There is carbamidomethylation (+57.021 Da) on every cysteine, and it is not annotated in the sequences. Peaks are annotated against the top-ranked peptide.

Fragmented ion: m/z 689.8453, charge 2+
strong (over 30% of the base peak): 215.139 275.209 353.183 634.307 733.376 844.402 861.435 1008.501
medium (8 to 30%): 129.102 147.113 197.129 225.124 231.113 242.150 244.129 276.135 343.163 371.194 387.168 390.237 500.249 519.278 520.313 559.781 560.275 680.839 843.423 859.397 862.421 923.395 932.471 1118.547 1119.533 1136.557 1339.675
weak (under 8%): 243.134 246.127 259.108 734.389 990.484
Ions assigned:
mz,ion
129.102,y1-H2O
147.113,y1
215.139,a2
225.124,b2-H2O
242.150,int. LQ
243.134,b2
244.129,int. DK
275.209,y2
276.135,int. QF
343.163,int. QVD
353.183,b3-H2O
371.194,b3
390.237,y3
500.249,b4-H2O
519.278,y4
559.781,y9-H2O++
560.275,y9-NH3++
634.307,y5
680.839,parent-H2O++
733.376,y6
843.423,y7-H2O
844.402,y7-NH3
861.435,y7
990.484,y8-H2O
1008.501,y8
1118.547,y9-H2O
1119.533,y9-NH3
1136.557,y9
Candidates, best first:
  ELQFQVDEDKK: confident, 99%
Modifications: none; Calculated mass: 1377.6776 Da; Precursor error: -1.1 ppm; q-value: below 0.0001; Measured neutral mass: 1377.676 Da; Order not shown by the fragments: E1-L2

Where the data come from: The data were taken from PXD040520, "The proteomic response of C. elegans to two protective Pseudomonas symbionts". Derived from Caenorhabditis elegans. The study asks how two protective Pseudomonas isolates from the natural C. elegans microbiota change the host proteome. Wild-type worms were raised on peptone-free medium plates with lawns of P. lurida MYb11, P. fluorescens MYb115 or the control E. coli OP50, and were harvested as young adults, with four biological replicates per diet. Experimental condition: material: whole body; genotype: wild type; treatment: Escherichia coli OP50 (control); time: 12 h post L4 (young adult); medium: peptone-free medium plates. Proteins were cut into peptides with trypsin. The fragmentation method was HCD, and the measurements were made on Orbitrap Fusion Lumos.